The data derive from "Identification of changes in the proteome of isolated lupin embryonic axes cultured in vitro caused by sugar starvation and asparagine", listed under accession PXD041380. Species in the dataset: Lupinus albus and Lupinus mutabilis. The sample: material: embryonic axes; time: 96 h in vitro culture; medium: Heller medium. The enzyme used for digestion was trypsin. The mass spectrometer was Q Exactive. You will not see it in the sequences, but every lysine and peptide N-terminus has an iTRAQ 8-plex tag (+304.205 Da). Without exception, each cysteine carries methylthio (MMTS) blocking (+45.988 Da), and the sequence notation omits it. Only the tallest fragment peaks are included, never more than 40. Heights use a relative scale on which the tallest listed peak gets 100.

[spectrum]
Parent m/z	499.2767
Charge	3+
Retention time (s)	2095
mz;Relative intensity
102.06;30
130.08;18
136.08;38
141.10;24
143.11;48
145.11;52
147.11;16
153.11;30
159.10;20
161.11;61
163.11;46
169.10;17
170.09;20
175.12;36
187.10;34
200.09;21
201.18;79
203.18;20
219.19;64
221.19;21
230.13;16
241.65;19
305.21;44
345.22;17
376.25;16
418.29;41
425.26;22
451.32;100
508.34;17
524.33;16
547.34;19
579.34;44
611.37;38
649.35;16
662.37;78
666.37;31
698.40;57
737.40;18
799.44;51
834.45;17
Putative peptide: IEDPASPHGIR
Conf.: almost certain, 99%
Mods: only the fixed ones
Molecular formula: C58[13C]7H106N19[15N]O20
Theoretical neutral mass: 1494.8097 Da
Share of listed intensity explained: 25%
Bonds covered: 8 of 10
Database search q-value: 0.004
Source protein: Lipoxygenase (Lalb_Chr22g0351931, A0A6A4NE44)
Residues: 614-624
Measured neutral mass: 1494.808 Da
Specificity: one end was not made by the enzyme
Order not shown by the fragments: I1-E2, G9-I10
Explained peaks:
m/z 175.12: y1
m/z 345.22: y3
m/z 241.65: y4++
m/z 579.34: y5
m/z 666.37: y6
m/z 737.40: y7
m/z 834.45: y8
m/z 547.34: b2
m/z 662.37: b3
m/z 649.35: y6-NH3
m/z 305.21: cleaved tag